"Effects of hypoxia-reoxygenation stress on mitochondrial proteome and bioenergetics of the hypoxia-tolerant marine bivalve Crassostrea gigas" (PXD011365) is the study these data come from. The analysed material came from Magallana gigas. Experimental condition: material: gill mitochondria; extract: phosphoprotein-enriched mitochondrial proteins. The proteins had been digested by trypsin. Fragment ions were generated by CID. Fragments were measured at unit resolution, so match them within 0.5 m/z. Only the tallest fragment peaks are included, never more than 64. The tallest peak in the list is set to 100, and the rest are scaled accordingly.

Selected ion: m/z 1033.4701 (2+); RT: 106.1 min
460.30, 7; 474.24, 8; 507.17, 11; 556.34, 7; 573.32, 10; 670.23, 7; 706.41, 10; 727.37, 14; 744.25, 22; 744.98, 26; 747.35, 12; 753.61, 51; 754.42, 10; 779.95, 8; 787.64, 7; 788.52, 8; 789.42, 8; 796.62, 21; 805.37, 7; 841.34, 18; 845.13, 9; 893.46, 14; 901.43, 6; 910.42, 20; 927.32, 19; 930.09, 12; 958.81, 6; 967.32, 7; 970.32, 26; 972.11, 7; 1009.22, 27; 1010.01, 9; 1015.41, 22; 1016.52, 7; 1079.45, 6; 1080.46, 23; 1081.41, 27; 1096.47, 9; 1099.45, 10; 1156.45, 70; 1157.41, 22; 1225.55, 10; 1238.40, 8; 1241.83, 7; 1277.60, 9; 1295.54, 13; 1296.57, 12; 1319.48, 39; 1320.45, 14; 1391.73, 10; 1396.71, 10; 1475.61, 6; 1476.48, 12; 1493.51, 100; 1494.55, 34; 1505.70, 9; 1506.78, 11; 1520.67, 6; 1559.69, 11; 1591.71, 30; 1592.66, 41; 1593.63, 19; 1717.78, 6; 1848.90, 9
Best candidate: VINFVC(pam)YGEENGYSAMAK
Match probability: 0.90
Calculated monoisotopic mass: 2064.9285 Da
Backbone bonds with an ion: 13 of 17
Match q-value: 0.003
Neutral mass: 2064.926 Da
Interpreted peaks:
460.30, 7 ?; 474.24, 8 b(4); 507.17, 11 y(5); 556.34, 7 b(5)-NH3; 573.32, 10 b(5); 670.23, 7 y(6); 706.41, 10 ?; 727.37, 14 y(7); 744.25, 22 ?; 744.98, 26 ?; 747.35, 12 b(6); 753.61, 51 ?; 754.42, 10 ?; 779.95, 8 ?; 787.64, 7 ?; 788.52, 8 ?; 789.42, 8 ?; 796.62, 21 ?; 805.37, 7 ?; 841.34, 18 y(8); 845.13, 9 ?; 893.46, 14 b(7)-NH3; 901.43, 6 ?; 910.42, 20 b(7); 927.32, 19 y(16)++; 930.09, 12 ?; 958.81, 6 ?; 967.32, 7 b(8); 970.32, 26 y(9); 972.11, 7 ?; 1009.22, 27 ?; 1010.01, 9 ?; 1015.41, 22 ?; 1016.52, 7 ?; 1079.45, 6 b(9)-NH3; 1080.46, 23 ?; 1081.41, 27 y(10)-H2O; 1096.47, 9 b(9); 1099.45, 10 y(10); 1156.45, 70 y(11); 1157.41, 22 y(11) 13C; 1225.55, 10 b(10); 1238.40, 8 ?; 1241.83, 7 ?; 1277.60, 9 ?; 1295.54, 13 ?; 1296.57, 12 ?; 1319.48, 39 y(12); 1320.45, 14 y(12) 13C; 1391.73, 10 ?; 1396.71, 10 b(12); 1475.61, 6 y(13)-H2O; 1476.48, 12 y(13)-NH3; 1493.51, 100 y(13); 1494.55, 34 y(13) 13C; 1505.70, 9 ?; 1506.78, 11 ?; 1520.67, 6 ?; 1559.69, 11 b(13); 1591.71, 30 ?; 1592.66, 41 y(14); 1593.63, 19 y(14) 13C; 1717.78, 6 b(15); 1848.90, 9 b(16)